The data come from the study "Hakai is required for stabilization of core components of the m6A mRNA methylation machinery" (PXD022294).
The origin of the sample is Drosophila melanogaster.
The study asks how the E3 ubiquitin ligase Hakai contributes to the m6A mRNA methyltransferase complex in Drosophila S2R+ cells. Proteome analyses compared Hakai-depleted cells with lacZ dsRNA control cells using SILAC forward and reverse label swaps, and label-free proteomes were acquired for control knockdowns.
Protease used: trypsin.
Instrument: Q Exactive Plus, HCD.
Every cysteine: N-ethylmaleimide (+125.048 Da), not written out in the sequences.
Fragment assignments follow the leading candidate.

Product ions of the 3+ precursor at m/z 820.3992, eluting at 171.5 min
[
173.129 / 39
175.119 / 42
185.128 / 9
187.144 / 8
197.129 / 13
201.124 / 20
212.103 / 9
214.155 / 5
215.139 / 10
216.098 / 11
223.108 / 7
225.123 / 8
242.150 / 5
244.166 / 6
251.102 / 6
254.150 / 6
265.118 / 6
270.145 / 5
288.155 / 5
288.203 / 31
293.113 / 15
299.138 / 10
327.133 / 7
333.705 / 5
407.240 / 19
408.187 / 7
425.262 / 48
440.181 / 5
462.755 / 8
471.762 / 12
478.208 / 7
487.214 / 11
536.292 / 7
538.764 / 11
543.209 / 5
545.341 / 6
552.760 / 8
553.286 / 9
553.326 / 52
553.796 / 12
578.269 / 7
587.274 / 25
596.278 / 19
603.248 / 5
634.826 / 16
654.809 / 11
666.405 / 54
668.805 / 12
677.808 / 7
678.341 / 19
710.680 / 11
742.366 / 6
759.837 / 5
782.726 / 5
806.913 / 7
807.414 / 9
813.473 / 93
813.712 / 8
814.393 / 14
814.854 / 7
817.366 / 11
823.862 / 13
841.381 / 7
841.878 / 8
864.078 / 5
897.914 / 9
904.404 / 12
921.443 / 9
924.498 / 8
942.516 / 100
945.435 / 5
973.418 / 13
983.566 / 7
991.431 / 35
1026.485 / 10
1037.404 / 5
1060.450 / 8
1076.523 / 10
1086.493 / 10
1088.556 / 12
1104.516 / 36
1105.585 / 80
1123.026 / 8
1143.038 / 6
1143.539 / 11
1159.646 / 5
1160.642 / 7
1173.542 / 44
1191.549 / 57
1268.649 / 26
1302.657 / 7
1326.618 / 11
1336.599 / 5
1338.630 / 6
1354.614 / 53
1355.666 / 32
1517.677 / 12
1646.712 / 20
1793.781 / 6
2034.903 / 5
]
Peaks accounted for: 175.119 is y1; 288.203 is y2; 425.262 is y3; 553.326 is y4; 666.405 is y5; 333.705 is y5++; 813.473 is y6; 407.240 is y6++; 942.516 is y7; 471.762 is y7++; 1105.585 is y8; 553.286 is y8++; 1268.649 is y9; 634.826 is y9++; 1355.666 is y10; 678.341 is y10++; 710.680 is y17+++; 1123.026 is y18++; 1173.542 is y19++; 215.139 is b2; 817.366 is b7; 904.404 is b8; 991.431 is b9; 1104.516 is b10; 552.760 is b10++; 1191.549 is b11; 596.278 is b11++; 1354.614 is b12; 677.808 is b12++; 1517.677 is b13; 1646.712 is b14; 823.862 is b14++; 1793.781 is b15; 1086.493 is b18++; 1143.038 is b19++; 536.292 is y4-NH3; 924.498 is y7-H2O; 462.755 is y7-H2O++; 1088.556 is y8-NH3; 921.443 is y15-NH3++; 197.129 is b2-H2O; 973.418 is b9-H2O; 487.214 is b9-H2O++; 587.274 is b11-H2O++; 1336.599 is b12-H2O; 668.805 is b12-H2O++; 814.854 is b14-H2O++; 945.435 is b16-NH3++; 187.144 is a2; 1076.523 is a10; 1326.618 is a12; 814.393 is prec-H2O+++; 173.129 is int(SL-CO); 201.124 is int(SL); 214.155 is int(LQ-CO); 223.108 is int(SY-CO); 242.150 is int(LQ); 251.102 is int(SY); 265.118 is int(YE-CO); 270.145 is int(SSL-H2O); 288.155 is int(SSL); 293.113 is int(YE); 299.138 is int(YY-CO); 327.133 is int(YY); 440.181 is int(YEF); 543.209 is int(SYYE); 603.248 is int(YYEF); 1143.539 is b19++ 13C
Proposed peptide: LTDDRSESSLSYYEFLQHIR
Match probability: 0.99
Molecular formula: C108H163N29O37
Explained intensity: 85%
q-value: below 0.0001